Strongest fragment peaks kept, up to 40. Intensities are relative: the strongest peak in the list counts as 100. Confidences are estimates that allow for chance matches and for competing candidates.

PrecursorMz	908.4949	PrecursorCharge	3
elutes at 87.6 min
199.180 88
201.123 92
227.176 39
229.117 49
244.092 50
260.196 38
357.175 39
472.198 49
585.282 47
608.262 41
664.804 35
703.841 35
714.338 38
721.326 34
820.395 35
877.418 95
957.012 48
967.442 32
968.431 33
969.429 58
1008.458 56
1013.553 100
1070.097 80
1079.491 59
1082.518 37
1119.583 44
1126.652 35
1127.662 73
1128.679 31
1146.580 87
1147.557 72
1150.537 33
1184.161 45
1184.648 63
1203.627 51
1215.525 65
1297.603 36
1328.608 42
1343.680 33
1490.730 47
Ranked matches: {"DLQDLLLDDLADQKPIKDIVSDLK": "fairly confident, 90%"}
Modifications: none; Explained intensity: 32%; Cleavages seen: 8 of 23; Stretches of unproven order: D1-L2, D8-K14, P15-D22, L23-K24
Explained peaks: y2 (260.196), y10 (1127.662), y17^2+ (957.012), y18^2+ (1013.553), y19^2+ (1070.097), y21^2+ (1184.161), b2 (229.117), b3 (357.175), b4 (472.198), b5 (585.282), a2 (201.123)
Probably mixed in: SVLDSHEDNFAIVFAAMGVNMETAR, 3+, precursor 908.76. Ions: y6 (721.326), y7 (820.395), y8 (877.418), y9 (1008.458), y10 (1079.491), b11 (1215.525), y12 (1297.603), b12 (1328.608)

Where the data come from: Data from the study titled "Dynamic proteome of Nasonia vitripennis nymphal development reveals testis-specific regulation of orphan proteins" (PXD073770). The origin of the sample is Nasonia vitripennis. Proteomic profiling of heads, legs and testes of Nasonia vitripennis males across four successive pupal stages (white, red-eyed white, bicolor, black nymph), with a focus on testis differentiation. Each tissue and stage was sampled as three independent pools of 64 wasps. The protease used was trypsin. Spectra from Q Exactive HF.